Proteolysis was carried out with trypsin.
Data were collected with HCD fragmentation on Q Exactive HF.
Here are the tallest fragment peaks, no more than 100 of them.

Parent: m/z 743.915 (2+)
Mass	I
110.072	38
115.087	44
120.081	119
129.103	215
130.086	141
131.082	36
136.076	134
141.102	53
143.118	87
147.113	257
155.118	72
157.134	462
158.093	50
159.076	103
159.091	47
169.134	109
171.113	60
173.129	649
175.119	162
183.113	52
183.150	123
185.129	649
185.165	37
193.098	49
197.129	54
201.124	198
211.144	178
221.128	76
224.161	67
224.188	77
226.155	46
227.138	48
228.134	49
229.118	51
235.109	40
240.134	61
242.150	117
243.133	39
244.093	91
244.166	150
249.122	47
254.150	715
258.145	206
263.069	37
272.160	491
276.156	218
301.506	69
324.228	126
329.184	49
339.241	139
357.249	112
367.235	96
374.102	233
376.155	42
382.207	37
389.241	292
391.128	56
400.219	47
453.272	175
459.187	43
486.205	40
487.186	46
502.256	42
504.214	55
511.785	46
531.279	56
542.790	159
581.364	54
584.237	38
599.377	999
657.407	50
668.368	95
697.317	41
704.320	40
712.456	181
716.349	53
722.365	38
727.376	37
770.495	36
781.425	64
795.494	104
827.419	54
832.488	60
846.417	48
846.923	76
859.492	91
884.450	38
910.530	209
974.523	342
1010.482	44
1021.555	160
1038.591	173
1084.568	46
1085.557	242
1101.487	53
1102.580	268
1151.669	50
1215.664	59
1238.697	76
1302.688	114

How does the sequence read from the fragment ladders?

The neutral mass of the precursor (m/z 743.915, 2+) is 1485.815 Da.

y-ion ladder, read starting at the C-terminus, from H2O plus a proton (19.018):
y1 147.113: +128.095 = K
y2 276.156: +129.043 = E
y3 389.241: +113.085 = L/I
y5 599.377: +210.136 = a gap that fits L/I + P (order open)
y6 712.456: +113.079 = L/I
y7 859.492: +147.036 = M(+15.99)
y8 974.523: +115.031 = D
y9 1102.580: +128.057 = Q
y10 1215.664: +113.084 = L/I
y11 1302.688: +87.024 = S
Subtract the last y ion from the whole peptide (MH+): 184.13 = a gap that fits A + L/I (order open)

From the N-terminus, the b series, with one proton (1.007) as its origin:
b2 185.129: +184.122 = a gap that fits A + L/I (order open)
b3 272.160: +87.031 = S

What the steps support is [184.122]SLQDM[Oxidation]L[210.136]LEK; they leave the rest open. Any L could be I.

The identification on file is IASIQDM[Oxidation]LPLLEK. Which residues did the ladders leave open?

IA weighs 184.121, for the gap of 184.122.
PL weighs 210.137, for the gap of 210.136.
Peptide mass: 1485.811 Da (calculated).

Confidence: almost certain
Fragment assignments:
599.377: y5
254.150: b3-H2O
173.129: SI-CO internal
185.129: b2
272.160: b3
157.134: a2
974.523: y8
389.241: y3
1102.580: y9
147.113: y1
1085.557: y9-NH3
276.156: y2
129.103: y1-H2O
910.530: y8-CH4SO
258.145: y2-H2O
201.124: SI internal
712.456: y6
211.144: LP internal
453.272: PLLE internal
542.790: y9-H2O++
244.166: a3
130.086: y1-NH3
324.228: LPL internal
183.150: LP-CO internal
242.150: IQ internal
1302.688: y11
795.494: y7-CH4SO
159.076: AS internal
367.235: b4-H2O
244.093: QD internal
859.492: y7
1238.697: y11-CH4SO
1215.664: y10
391.128: QDM[Oxidation] internal
504.214: IQDM[Oxidation] internal
581.364: y5-H2O
183.113: SI-H2O internal
1151.669: y10-CH4SO
329.184: SIQ internal
400.219: ASIQ internal
1084.568: y9-H2O
376.155: DM[Oxidation]L internal
243.133: LE internal
263.069: DM[Oxidation] internal
131.082: AS-CO internal